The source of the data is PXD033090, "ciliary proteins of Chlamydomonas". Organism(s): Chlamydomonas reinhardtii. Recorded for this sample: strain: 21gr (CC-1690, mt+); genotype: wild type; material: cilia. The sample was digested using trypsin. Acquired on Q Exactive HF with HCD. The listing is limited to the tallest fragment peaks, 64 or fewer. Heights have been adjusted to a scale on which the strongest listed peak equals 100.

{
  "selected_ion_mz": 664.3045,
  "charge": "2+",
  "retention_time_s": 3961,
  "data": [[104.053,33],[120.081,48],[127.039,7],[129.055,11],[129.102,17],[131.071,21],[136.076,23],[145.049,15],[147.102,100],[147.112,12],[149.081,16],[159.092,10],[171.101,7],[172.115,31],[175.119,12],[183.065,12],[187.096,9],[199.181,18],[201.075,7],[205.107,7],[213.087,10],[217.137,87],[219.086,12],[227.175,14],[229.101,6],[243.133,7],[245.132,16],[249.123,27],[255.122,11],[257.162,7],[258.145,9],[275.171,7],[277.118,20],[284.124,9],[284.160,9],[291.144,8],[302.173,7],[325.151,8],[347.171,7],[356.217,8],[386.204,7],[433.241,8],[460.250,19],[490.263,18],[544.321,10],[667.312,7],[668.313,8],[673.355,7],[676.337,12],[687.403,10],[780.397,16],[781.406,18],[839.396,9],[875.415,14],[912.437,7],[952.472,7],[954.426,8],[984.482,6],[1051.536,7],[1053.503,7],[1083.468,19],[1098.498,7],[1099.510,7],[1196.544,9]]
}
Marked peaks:
147.112  y1 +K
275.171  y2 +Q
433.241  y4 +SA
490.263  y5 +G
676.337  y6 +W
839.396  y7 +Y
954.426  y8 +D
1083.468  y9 +E
1196.544  y10 +I
245.132  b2 +MI
129.102  y1-H2O
257.162  y2-H2O
258.145  y2-NH3
217.137  a2
104.053  imm(M)
136.076  imm(Y)
159.092  imm(W)
Peptide candidates:
1) MIEDYWGSAQK (99%)
Theoretical neutral mass: 1326.5914 Da; Cleavages seen: 9 of 10; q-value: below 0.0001; From protein: AAA+ ATPase domain-containing protein (CHLRE_02g107050v5, A0A2K3E2P7); Observed mass: 1326.594 Da; Residues whose order the peaks leave open: S8-A9